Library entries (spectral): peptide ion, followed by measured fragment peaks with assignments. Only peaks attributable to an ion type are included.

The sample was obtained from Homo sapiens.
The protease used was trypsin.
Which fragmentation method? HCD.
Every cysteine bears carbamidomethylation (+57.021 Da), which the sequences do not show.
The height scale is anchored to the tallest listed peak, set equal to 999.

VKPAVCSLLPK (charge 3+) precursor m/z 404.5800
129.102 999 y(1)-H2O+
130.086 146 y(1)-NH3+
133.043 169 imm C(cam)
147.113 256 y(1)+
211.144 54 b(2)-NH3+
226.155 164 y(2)-H2O+
244.165 655 y(2)+
357.249 101 y(3)+
396.261 61 b(4)+
557.368 64 y(5)+
717.394 43 y(6)+
Chance of being right: 90%

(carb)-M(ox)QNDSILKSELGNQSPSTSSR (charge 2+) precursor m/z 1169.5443
175.119 170 y(1)+
191.049 84 b(1)+
242.187 66 internal LK
262.151 58 y(2)+
317.109 160 internal NDS
319.108 81 b(2)+
349.184 100 y(3)+
358.137 75 internal QND
445.168 77 internal QNDS
450.232 63 y(4)+
531.152 110 b(4)-NH3+
548.178 127 b(4)+
617.199 128 b(5)-H2O+
618.182 76 b(5)-NH3+
634.315 471 y(6)+
635.208 108 b(5)+
721.348 381 y(7)+
739.367 136 y(14)++
795.909 98 y(15)++
849.403 116 y(8)+
895.966 144 y(17)++
963.456 81 y(9)+
1010.497 80 y(19)++
1020.470 420 y(10)+
1066.019 70 y(20)-NH3++
1074.526 74 y(20)++
1133.553 354 y(11)+
1137.551 277 parent-CH4SO++
1161.036 159 parent-NH3++
1262.601 224 y(12)+
1331.606 71 y(13)-H2O+
1349.629 999 y(13)+
1460.697 71 y(14)-NH3+
1477.724 541 y(14)+
1573.780 80 y(15)-NH3+
1590.808 381 y(15)+
1703.879 84 y(16)+
1790.918 67 y(17)+
Chance of being right: 99%

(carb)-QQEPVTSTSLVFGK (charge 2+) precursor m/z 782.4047
101.071 120 imm Q
129.102 51 y(1)-H2O+
144.077 104 a(1)+
147.113 58 y(1)+
169.134 121 internal PV-CO
172.072 511 b(1)+
197.129 56 internal PV
204.134 124 y(2)+
230.114 88 internal QE-CO
240.098 121 internal QE-H2O
258.108 302 internal QE
272.135 45 a(2)+
283.104 265 b(2)-NH3+
300.130 361 b(2)+
351.203 215 y(3)+
355.162 60 internal QEP
412.147 100 b(3)-NH3+
429.174 185 b(3)+
450.271 66 y(4)+
559.316 46 y(11)-H2O++
568.322 187 y(11)++
650.387 48 y(6)+
687.868 93 y(13)-H2O++
751.433 64 y(7)+
838.467 128 y(8)+
939.515 272 y(9)+
1135.635 999 y(11)+
1264.675 95 y(12)+
1392.733 59 y(13)+
Chance of being right: 99%

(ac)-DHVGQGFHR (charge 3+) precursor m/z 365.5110
110.072 999 imm H
112.087 65 imm R-NH3
120.081 710 imm F
156.593 81 y(2)++
157.109 233 y(1)-H2O+
175.119 786 y(1)+
230.128 69 y(3)++
258.638 86 y(4)++
277.096 181 b(2)-H2O+
295.105 921 b(2)+
312.179 703 y(2)+
314.156 201 y(5)-NH3++
351.177 101 y(6)++
359.510 93 parent-H2O+++
376.162 66 b(3)-H2O+
394.175 315 b(3)+
451.195 236 b(4)+
459.249 255 y(3)+
516.269 571 y(4)+
636.276 89 b(6)+
644.325 65 y(5)+
684.326 175 y(6)-NH3+
701.353 76 y(6)+
Chance of being right: 99%